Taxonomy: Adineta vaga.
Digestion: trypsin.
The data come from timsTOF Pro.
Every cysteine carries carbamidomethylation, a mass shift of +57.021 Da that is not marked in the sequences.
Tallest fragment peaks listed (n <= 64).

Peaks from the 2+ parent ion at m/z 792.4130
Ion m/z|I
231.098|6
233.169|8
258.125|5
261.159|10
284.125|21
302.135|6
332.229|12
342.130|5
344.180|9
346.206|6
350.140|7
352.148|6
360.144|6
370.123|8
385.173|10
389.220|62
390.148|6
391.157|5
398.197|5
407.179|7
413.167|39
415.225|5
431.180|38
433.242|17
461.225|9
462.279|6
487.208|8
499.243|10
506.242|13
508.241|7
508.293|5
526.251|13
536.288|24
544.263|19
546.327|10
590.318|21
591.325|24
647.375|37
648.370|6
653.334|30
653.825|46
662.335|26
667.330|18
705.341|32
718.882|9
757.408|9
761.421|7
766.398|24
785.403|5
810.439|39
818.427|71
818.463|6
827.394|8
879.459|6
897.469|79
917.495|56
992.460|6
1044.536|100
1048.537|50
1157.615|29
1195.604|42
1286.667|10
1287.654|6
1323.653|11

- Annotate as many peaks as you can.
  332.229: y3 +KGK
590.318: y5 +EE
705.341: y6 +D
818.427: y7 +L
917.495: y8 +V
1048.537: y9 +M
1195.604: y10 +F
1323.653: y11 +Q
662.335: y11(2+)
718.882: y12(2+) +I
261.159: b2 +FI
389.220: b3 +Q
536.288: b4 +F
667.330: b5 +M
766.398: b6 +V
653.334: y11-H2O(2+)
653.825: y11-NH3(2+)
233.169: a2
508.293: a4
407.179: internal QFM
506.242: internal QFMV

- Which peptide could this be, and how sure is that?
  FIQFMVLDEEKGK
Est. probability: 99%

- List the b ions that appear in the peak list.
  b2, b3, b4, b5 and b6.

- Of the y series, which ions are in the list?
  y3, y5, y6, y7, y8, y9, y10, y11 and y12.